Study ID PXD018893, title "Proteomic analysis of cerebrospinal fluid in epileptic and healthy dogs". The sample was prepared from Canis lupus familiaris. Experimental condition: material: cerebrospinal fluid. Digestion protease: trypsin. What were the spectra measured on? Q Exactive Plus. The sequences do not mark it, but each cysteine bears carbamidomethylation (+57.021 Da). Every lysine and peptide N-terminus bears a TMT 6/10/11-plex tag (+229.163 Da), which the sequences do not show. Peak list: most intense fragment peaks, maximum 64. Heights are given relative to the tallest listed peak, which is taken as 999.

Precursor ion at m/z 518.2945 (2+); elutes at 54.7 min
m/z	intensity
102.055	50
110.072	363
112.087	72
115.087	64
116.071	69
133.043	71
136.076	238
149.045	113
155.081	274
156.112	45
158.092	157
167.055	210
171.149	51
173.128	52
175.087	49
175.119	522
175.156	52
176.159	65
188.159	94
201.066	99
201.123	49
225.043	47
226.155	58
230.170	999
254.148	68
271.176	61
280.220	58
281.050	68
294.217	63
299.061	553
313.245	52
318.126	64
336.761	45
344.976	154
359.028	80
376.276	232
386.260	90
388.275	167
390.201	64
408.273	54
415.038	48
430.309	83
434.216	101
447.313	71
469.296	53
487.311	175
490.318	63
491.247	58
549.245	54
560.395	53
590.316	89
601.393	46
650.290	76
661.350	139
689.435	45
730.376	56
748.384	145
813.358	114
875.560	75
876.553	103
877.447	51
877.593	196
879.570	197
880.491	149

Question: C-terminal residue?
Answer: Arginine, written R.

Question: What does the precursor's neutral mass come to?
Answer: Take the m/z, subtract 1.00728, multiply what remains by 2, and you get 1034.574 Da.

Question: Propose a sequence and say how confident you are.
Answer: CTVASLR (0.98)

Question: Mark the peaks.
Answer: immonium R-17 = 112.087 | immonium C(cam) = 133.043 | y(1)-17 = 158.092 | y(1) = 175.119 | cleaved tag = 230.170 | y(2)-17 = 271.176 | b(1) = 390.201 | b(2) = 491.247 | b(3) = 590.316 | b(4) = 661.350 | b(5)-18 = 730.376 | b(5) = 748.384

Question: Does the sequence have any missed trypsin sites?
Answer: There are none.

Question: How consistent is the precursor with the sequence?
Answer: The m/z should be 518.2946 in theory, so the error is -0.1 ppm.

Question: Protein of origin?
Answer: Albumin (ALB, P49822), residues 99 to 105.